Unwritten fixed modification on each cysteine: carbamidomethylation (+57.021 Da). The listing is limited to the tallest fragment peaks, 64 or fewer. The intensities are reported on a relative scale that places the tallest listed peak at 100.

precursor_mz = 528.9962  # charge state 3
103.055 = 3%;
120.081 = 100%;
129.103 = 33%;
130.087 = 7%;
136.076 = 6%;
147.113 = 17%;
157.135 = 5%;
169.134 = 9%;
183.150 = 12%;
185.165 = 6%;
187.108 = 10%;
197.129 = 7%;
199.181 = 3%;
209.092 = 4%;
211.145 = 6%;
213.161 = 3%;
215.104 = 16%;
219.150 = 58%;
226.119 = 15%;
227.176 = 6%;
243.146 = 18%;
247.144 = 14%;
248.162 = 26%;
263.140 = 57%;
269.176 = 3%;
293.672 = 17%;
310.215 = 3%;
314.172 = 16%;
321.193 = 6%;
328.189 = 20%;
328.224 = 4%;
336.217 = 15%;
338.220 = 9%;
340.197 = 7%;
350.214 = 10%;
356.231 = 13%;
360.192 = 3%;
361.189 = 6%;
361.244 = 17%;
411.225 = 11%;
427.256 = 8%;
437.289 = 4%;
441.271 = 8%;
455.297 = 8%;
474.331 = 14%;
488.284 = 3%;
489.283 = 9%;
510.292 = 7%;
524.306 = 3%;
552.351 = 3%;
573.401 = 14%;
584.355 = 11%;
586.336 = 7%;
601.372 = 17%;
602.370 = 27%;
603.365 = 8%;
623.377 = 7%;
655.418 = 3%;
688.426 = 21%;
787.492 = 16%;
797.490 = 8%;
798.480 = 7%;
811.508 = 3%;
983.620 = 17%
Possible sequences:
  FVNKLPVVDVLLTK - very high
Modified residues: none | Monoisotopic mass: 1583.9651 Da | Precursor error: +1.1 ppm | Matched intensity: 75% | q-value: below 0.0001 | From protein: NADH-ubiquinone oxidoreductase 14.8 kDa subunit (nuo14.8, P42114) | Measured neutral mass: 1583.967 Da | Order taken from the database: F1-V2
Labelled peaks:
147.113  y1
248.162  y2
361.244  y3
474.331  y4
573.401  y5
688.426  y6
787.492  y7
983.620  y9
247.144  b2
361.189  b3
489.283  b4
602.370  b5
350.214  b6++
798.480  b7
129.103  y1-H2O
130.087  y1-NH3
584.355  b5-H2O
219.150  a2
169.134  int. PV-CO
183.150  int. LP-CO
185.165  int. VL-CO
187.108  int. VD-CO
197.129  int. PV
199.181  int. LL-CO
211.145  int. LP
213.161  int. VL
215.104  int. VD
227.176  int. LL
243.146  int. NK
310.215  int. LPV
314.172  int. VVD
328.189  int. DVL
328.224  int. LLT
356.231  int. NKL
411.225  int. PVVD
427.256  int. VDVL
441.271  int. DVLL
455.297  int. VNKL
510.292  int. PVVDV
623.377  int. PVVDVL
120.081  imm(F)

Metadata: In terms of species, the sample is from Neurospora crassa. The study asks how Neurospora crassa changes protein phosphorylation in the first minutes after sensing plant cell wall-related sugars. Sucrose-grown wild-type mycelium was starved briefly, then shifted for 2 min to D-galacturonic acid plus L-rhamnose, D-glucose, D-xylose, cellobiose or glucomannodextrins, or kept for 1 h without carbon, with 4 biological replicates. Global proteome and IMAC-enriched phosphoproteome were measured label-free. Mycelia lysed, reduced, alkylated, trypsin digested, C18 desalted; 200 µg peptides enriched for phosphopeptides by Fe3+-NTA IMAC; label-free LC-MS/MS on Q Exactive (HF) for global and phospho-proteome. The sample: strain: FGSC 2489; genotype: wild type; medium: Vogel's salts, pre-grown on 2% sucrose; treatment: cellobiose; dose: 0.5%; time: 2 minute. Peptides were generated by digestion with trypsin.